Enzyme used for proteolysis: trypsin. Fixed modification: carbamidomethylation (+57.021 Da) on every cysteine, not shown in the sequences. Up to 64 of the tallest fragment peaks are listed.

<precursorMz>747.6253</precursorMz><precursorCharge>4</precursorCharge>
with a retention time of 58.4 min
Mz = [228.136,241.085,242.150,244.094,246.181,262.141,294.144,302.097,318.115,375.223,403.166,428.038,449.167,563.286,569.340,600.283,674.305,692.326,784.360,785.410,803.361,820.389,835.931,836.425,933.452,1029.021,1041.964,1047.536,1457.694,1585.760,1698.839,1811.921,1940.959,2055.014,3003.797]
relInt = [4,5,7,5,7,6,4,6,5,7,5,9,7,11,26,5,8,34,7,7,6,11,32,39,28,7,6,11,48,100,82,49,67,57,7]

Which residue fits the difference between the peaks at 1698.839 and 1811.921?
Peak-to-peak difference 113.082; matches leucine or isoleucine (L/I), residue mass 113.084.

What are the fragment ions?
246.181: y2
375.223: y3
563.286: y5
692.326: y6
820.389: y7
569.340: b5
785.410: b7
1457.694: b13
1585.760: b14
1698.839: b15
1811.921: b16
1940.959: b17
2055.014: b18
803.361: y7-NH3
242.150: internal QL
244.094: internal EN

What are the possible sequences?
1. RAVIESENSAERDQLLENLQEGMEVK (99%)